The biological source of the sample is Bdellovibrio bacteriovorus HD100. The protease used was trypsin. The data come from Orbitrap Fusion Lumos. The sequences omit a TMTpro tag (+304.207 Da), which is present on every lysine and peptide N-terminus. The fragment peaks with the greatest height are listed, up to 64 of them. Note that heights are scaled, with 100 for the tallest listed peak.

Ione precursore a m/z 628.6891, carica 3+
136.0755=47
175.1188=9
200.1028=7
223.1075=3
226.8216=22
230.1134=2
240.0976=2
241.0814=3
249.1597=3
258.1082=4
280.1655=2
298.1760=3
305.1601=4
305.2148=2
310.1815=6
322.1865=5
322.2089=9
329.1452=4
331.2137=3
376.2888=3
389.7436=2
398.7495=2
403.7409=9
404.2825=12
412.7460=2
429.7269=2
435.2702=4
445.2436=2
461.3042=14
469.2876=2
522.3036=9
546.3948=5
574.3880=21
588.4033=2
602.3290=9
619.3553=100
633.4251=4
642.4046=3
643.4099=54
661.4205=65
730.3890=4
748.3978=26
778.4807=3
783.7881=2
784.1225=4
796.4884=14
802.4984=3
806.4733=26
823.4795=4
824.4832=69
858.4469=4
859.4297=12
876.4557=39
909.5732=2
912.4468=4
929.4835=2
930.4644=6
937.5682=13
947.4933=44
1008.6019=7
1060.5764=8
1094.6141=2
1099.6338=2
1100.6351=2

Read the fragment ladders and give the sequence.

Precursor m/z = 628.6891, charge = 3+, neutral mass = 1883.045 Da.

y series, C-terminal end first, starting from the mass of water plus a proton (19.018):
y1 175.1188: +156.1010 = R
y2 322.1865: +147.0677 = F
y3 435.2702: +113.0837 = L/I
y4 522.3036: +87.0334 = S
y5 619.3553: +97.0517 = P
y6 748.3978: +129.0425 = E
y7 876.4557: +128.0579 = Q
y8 947.4933: +71.0376 = A
y9 1060.5764: +113.0831 = L/I
The gap from the last y ion to the whole peptide (MH+) is 823.48, which corresponds to an open gap

The b ions, taken from the N-terminus, build up from a proton (1.007):
b1 404.2825: +403.2752 = V with the terminal +304.21
b2 461.3042: +57.0217 = G
b3 574.3880: +113.0838 = L/I
b4 661.4205: +87.0325 = S
b5 824.4832: +163.0627 = Y
b6 937.5682: +113.0850 = L/I
b7 1008.6019: +71.0337 = A

For the matched peptide, VGLSYLAQEPSIFR, the calculated mass is 1883.048 Da. These steps cannot tell L from I.

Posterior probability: 99%
Annotation: 136.0755 -> immonium Y, 175.1188 -> y1, 200.1028 -> internal-AQ, 230.1134 -> internal-QE-CO, 240.0976 -> internal-QE-H2O, 258.1082 -> internal-QE, 280.1655 -> internal-PSI-H2O, 298.1760 -> internal-PSI, 305.1601 -> y2-NH3, 305.2148 -> whole tag, 310.1815 -> y5 2+, 322.1865 -> y2, 329.1452 -> internal-AQE, 376.2888 -> a1, 404.2825 -> b1, 429.7269 -> y7-H2O 2+, 435.2702 -> y3, 445.2436 -> internal-PSIF, 461.3042 -> b2, 522.3036 -> y4, 546.3948 -> a3, 574.3880 -> b3, 602.3290 -> y5-NH3, 619.3553 -> y5, 633.4251 -> a4, 643.4099 -> b4-H2O, 661.4205 -> b4, 730.3890 -> y6-H2O, 748.3978 -> y6, 796.4884 -> a5, 806.4733 -> b5-H2O, 824.4832 -> b5, 858.4469 -> y7-H2O, 859.4297 -> y7-NH3, 876.4557 -> y7, 909.5732 -> a6, 929.4835 -> y8-H2O, 930.4644 -> y8-NH3, 937.5682 -> b6, 947.4933 -> y8, 1008.6019 -> b7, 1060.5764 -> y9